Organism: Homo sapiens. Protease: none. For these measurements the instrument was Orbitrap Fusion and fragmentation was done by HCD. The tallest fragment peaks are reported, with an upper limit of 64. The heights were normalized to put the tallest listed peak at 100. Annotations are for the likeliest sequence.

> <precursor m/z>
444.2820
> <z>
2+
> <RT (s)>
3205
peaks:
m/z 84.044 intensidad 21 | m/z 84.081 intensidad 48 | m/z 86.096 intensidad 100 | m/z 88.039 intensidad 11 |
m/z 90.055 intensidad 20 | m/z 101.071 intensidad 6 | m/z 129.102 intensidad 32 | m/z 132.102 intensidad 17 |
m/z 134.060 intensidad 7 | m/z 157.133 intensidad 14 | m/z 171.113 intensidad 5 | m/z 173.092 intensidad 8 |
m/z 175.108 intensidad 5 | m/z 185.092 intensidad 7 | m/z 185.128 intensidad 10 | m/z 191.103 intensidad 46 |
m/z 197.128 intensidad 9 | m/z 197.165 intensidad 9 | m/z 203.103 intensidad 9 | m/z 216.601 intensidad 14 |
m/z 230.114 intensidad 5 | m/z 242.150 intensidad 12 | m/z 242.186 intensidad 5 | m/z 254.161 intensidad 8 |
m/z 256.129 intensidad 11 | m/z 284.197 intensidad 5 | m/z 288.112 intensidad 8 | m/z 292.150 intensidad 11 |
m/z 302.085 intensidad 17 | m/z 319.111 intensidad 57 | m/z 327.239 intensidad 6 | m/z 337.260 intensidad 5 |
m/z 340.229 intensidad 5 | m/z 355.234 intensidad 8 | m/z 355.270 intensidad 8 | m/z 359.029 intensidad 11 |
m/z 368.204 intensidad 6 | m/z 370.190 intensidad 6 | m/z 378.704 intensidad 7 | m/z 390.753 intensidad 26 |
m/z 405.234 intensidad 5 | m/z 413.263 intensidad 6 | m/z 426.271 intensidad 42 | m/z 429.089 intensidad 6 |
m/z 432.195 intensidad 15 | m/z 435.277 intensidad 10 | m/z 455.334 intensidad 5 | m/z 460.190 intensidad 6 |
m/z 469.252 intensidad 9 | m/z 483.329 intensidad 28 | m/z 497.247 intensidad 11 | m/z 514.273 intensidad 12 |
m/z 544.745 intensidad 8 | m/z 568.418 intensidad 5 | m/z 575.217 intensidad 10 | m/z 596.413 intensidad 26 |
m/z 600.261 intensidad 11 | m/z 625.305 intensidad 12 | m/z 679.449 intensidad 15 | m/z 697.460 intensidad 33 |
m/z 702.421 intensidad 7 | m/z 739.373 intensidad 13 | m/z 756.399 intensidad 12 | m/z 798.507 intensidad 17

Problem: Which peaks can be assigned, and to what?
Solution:
84.081 immonium K-NH3
86.096 immonium L/I
90.055 y1
173.092 y2-H2O
191.103 y2
242.150 int LGA
242.186 b2
284.197 int LLG
292.150 y3
337.260 b3-H2O
340.229 b7-H2O++
355.234 int LLGA
355.270 b3
390.753 b8-H2O++
405.234 y4
435.277 prec-H2O++
455.334 a5
483.329 b5
568.418 a6
596.413 b6
679.449 b7-H2O
697.460 b7
798.507 b8

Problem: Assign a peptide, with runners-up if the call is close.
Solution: KLLGAITTA [almost certain, 99%]

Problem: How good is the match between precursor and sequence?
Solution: Expected m/z 444.2817; deviation +0.8 ppm.

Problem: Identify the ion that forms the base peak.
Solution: The peak at m/z 86.096 is immonium L/I: the immonium ion of leucine or isoleucine.

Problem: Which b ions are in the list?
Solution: b2, b3, b5, b6, b7 and b8.